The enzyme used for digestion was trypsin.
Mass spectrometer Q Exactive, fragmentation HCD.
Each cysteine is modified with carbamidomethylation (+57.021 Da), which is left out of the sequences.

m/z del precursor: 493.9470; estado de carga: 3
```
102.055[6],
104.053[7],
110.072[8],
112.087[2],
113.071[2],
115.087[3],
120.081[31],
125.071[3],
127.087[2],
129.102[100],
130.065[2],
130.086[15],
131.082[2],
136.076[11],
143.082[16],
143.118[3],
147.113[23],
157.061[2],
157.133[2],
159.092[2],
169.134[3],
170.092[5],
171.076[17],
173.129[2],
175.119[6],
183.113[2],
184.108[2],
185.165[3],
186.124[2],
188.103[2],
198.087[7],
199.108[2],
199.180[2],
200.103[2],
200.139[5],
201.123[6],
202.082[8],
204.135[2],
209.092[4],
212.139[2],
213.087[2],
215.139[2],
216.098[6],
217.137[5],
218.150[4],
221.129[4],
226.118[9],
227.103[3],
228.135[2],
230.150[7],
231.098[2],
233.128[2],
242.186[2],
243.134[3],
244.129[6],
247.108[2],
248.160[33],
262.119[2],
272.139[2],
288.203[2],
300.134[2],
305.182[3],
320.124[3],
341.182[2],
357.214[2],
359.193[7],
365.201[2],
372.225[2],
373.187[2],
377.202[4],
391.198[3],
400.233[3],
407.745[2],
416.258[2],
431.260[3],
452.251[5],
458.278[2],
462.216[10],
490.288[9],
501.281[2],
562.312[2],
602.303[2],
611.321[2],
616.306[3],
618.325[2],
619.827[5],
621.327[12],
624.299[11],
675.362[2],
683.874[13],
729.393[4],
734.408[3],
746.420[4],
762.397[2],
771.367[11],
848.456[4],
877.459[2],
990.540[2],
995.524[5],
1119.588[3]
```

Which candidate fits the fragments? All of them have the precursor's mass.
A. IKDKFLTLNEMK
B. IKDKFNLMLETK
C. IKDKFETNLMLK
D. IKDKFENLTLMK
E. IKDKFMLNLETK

B
b and y ions with a match: 8 for A, 15 for B, 8 for C, 8 for D and 12 for E.

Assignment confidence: 99%
Assignments:
  102.055 immonium E
  104.053 immonium M
  120.081 immonium F
  129.102 y1-H2O
  130.086 y1-NH3
  147.113 y1
  230.150 y2-H2O
  242.186 b2
  248.160 y2
  357.214 b3
  359.193 y3-H2O
  365.201 b6-NH3(2+)
  372.225 int. KDK
  377.202 y3
  391.198 int. DKF
  490.288 y4
  562.312 y9(2+)
  619.827 y10(2+)
  621.327 y5
  675.362 y11-NH3(2+)
  683.874 y11(2+)
  729.393 b6-NH3
  734.408 y6
  746.420 b6
  848.456 y7
  990.540 b8
  995.524 y8